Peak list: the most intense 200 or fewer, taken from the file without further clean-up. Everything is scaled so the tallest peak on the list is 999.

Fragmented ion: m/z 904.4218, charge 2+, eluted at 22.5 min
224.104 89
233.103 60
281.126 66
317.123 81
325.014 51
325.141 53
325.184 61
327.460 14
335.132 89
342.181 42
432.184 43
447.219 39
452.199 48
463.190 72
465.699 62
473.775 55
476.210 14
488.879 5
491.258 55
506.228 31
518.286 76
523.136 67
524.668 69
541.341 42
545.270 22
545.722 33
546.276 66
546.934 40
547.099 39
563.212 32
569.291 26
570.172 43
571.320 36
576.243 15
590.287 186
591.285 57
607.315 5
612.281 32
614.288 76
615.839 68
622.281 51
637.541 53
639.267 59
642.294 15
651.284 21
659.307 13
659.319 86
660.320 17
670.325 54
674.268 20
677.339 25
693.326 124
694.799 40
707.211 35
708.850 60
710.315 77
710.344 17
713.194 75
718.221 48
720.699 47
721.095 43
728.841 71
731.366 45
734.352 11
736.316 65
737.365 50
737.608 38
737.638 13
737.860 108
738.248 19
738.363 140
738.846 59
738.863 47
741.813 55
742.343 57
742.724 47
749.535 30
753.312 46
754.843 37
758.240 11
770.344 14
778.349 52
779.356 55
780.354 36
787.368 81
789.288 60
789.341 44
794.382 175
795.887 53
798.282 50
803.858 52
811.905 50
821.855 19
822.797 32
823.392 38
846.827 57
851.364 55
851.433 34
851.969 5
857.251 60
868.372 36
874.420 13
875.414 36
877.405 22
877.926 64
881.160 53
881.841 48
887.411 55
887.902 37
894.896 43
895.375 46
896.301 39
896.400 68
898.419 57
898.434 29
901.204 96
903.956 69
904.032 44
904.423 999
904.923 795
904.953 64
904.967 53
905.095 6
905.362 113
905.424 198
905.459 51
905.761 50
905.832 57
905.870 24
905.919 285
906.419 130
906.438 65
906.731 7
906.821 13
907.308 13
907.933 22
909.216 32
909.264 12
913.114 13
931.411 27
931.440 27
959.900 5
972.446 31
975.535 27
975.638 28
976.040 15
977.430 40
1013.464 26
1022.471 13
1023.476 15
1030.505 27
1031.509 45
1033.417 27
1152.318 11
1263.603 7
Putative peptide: YGNPINQSGVGMTGEAGR - 0.35 / none of these - 0.65
Measured neutral mass: 1806.829 Da
Ions assigned:
- 590.287: y6
- 778.349: y8
- 877.405: y9
- 737.365: y15²⁺
- 794.382: y16²⁺
- 335.132: b3
- 432.184: b4
- 545.270: b5
- 659.319: b6
- 787.368: b7
- 874.420: b8
- 931.440: b9
- 1030.505: b10
- 728.841: y15-NH3²⁺
- 317.123: b3-H2O
- 642.294: b6-NH3
- 770.344: b7-NH3
- 1013.464: b10-NH3
- 904.423: precursor²⁺
- 591.285: y6+i
- 660.320: b6+i
- 904.923: precursor²⁺+i

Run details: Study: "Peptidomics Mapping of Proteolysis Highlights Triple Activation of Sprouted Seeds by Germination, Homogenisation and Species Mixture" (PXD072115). The study examines how germination, homogenisation of sprouts and co-incubation of homogenates from different species enhance proteolysis of seed proteins. Peptides released from chickpea, lentil, mung bean and broccoli were profiled in soaked seeds, sprouted seeds, and homogenised sprouts incubated alone or mixed with other species. Measurements were performed with timsTOF Pro as the instrument.